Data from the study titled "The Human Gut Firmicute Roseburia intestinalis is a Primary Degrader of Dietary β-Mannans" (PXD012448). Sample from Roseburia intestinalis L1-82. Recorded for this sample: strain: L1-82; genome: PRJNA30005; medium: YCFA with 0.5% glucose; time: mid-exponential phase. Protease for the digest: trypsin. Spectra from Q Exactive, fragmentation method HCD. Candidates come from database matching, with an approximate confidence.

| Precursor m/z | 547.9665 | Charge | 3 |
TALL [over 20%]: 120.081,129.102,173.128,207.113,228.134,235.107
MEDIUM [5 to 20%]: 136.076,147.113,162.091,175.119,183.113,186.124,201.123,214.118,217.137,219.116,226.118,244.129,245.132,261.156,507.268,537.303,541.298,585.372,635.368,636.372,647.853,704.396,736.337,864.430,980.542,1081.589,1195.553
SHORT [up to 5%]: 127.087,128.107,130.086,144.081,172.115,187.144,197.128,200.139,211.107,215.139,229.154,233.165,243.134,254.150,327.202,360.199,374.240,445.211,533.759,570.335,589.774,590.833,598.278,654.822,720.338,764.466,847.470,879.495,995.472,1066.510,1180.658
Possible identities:
* SFLNVTTDKVYLNK 0.99
Molecular formula: C75H120N18O23; Mass error: +0.2 ppm; Bond coverage: 12 of 13; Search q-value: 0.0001; Protein: CDP-glucose 4,6-dehydratase (rfbG, C7G9D2); Location: 126-139; Protein's organism: Roseburia intestinalis; Observed mass: 1640.878 Da; Order not shown by the fragments: S1-F2
Ions assigned: imm. F at 120.081, y1-H2O at 129.102, y1-NH3 at 130.086, imm. Y at 136.076, y1 at 147.113, internal VT-CO at 173.128, internal VT-H2O at 183.113, internal NV-CO at 186.124, internal LN-CO at 200.139, internal VT at 201.123, a2 at 207.113, internal NV at 214.118, internal LN at 228.134, b2 at 235.107, y2-NH3 at 244.129, y2 at 261.156, internal LNV at 327.202, y3 at 374.240, b4-NH3 at 445.211, y4 at 537.303, y9 2+ at 541.298, y10 2+ at 590.833, y5 at 636.372, y11 2+ at 647.853, y12 2+ at 704.396, y6 at 764.466, y7 at 879.495, y8 at 980.542, y9 at 1081.589, y10 at 1180.658